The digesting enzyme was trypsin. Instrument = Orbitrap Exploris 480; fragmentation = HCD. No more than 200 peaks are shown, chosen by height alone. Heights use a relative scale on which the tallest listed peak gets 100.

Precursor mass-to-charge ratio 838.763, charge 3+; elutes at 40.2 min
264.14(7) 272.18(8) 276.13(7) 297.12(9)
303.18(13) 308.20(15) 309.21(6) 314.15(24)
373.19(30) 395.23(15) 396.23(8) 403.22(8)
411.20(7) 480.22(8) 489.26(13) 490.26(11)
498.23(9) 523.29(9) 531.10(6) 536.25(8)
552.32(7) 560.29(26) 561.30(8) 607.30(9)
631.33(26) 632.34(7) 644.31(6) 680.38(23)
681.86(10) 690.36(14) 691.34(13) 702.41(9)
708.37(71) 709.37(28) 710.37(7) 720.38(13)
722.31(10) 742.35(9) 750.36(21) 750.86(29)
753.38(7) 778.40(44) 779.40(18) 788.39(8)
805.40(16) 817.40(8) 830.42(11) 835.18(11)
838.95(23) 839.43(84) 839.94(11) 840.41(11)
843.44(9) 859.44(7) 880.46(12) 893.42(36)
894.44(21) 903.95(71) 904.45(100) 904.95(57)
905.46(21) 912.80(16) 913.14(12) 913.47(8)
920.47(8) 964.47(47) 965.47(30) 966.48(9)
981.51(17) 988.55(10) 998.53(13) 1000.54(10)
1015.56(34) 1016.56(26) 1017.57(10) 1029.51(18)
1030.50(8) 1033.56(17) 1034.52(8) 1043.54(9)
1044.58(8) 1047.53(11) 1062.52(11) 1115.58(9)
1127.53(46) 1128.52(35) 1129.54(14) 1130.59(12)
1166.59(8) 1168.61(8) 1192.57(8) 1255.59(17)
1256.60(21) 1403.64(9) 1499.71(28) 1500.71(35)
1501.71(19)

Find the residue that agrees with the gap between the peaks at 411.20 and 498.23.
The peaks are 87.03 apart, matching serine (S) with residue mass 87.03.

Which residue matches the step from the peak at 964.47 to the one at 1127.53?
The residue matching the gap of 163.06 is tyrosine (Y), residue mass 163.06.

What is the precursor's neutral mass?
Mass (neutral) 2513.267 Da, computed as (m/z − 1.00728) × 3.

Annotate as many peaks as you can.
303.18,y2
489.26,y3
560.29,y4
631.33,y5
778.40,y6
893.42,y7
964.47,y8
1127.53,y9
1255.59,y10
1499.71,y12
750.36,y12++
903.95,y15++
314.15,b3
411.20,b4
498.23,b5
708.37,b7
1015.56,b10
1043.54,y18-H2O++
297.12,b3-NH3
480.22,b5-H2O
690.36,b7-H2O
691.34,b7-NH3
788.39,b8-NH3
998.53,b10-NH3
680.38,a7
276.13,int. FQ
308.20,int. PLP
373.19,int. PFQ
395.23,int. PSPL
536.25,int. PFQY
552.32,int. PPLPF
722.31,int. PFQYAD
396.23,int. PSPL M+1
561.30,y4 M+1
632.34,y5 M+1
709.37,b7 M+1
710.37,b7 M+2
750.86,y12++ M+1
779.40,y6 M+1
904.45,y15++ M+1
904.95,y15++ M+2
905.46,y15++ M+3
965.47,y8 M+1
1016.56,b10 M+1
1017.57,b10 M+2
1128.52,y9 M+1
1256.60,y10 M+1
1500.71,y12 M+1
1501.71,y12 M+2

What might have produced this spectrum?
QGQPSPLPPLPFQYADFAAWQR (confidence 0.90)